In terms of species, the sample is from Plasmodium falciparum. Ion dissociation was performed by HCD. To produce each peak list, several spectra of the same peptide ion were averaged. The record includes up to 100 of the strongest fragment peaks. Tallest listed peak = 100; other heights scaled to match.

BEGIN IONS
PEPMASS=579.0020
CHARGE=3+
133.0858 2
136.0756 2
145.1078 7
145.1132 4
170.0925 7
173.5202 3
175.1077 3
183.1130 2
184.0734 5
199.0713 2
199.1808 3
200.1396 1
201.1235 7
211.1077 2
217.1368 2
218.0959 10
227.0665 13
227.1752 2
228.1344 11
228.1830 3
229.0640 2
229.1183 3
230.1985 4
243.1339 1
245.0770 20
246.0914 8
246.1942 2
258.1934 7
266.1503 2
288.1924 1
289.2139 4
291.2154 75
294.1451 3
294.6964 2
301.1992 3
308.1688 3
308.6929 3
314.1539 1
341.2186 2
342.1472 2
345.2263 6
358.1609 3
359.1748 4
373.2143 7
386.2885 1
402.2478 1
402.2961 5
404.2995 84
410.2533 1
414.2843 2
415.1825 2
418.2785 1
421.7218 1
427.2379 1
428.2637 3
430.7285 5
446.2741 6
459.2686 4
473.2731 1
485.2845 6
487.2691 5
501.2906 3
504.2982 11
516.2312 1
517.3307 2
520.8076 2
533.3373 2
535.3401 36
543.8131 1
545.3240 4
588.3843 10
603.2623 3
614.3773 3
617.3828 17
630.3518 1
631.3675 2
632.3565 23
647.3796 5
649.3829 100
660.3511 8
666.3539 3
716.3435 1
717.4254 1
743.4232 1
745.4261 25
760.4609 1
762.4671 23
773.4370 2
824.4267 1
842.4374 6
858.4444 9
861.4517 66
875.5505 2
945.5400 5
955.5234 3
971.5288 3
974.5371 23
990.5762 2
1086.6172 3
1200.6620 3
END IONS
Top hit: [iTRAQ4plex]-ISTGIEDLINMLK[iTRAQ4plex]
Confidence: secure, 99%
Modified residues: an iTRAQ 4-plex tag on the N-terminus and an iTRAQ 4-plex tag on K13; Backbone bonds with an ion: 10 of 12; Protein match: Dual 3',5'-cyclic-AMP and -GMP phosphodiesterase beta (PDEbeta, Q8I6Z7); Order not shown by the fragments: G4-E6
Peaks accounted for: 145.1078 (cleaved tag), 199.1808 (internal-LI-CO), 200.1396 (internal-IN-CO), 201.1235 (internal-DL-CO), 218.0959 (internal-NM-CO), 227.0665 (internal-ED-H2O), 227.1752 (internal-LI), 228.1344 (internal-IN), 229.1183 (internal-DL), 230.1985 (a1), 243.1339 (internal-IE), 245.0770 (internal-ED), 246.0914 (internal-NM), 258.1934 (b1), 291.2154 (y1), 341.2186 (internal-LIN), 345.2263 (b2), 358.1609 (internal-IED), 359.1748 (internal-INM), 386.2885 (y2-H2O), 404.2995 (y2), 415.1825 (internal-GIED), 418.2785 (a3), 428.2637 (b3-H2O), 446.2741 (b3), 485.2845 (b4-H2O), 517.3307 (y3-H2O), 535.3401 (y3), 631.3675 (y4-H2O), 632.3565 (y4-NH3), 649.3829 (y4), 717.4254 (a6), 745.4261 (b6), 762.4671 (y5), 842.4374 (b7-H2O), 875.5505 (y6), 955.5234 (b8-H2O), 990.5762 (y7), 1086.6172 (b9), 1200.6620 (b10)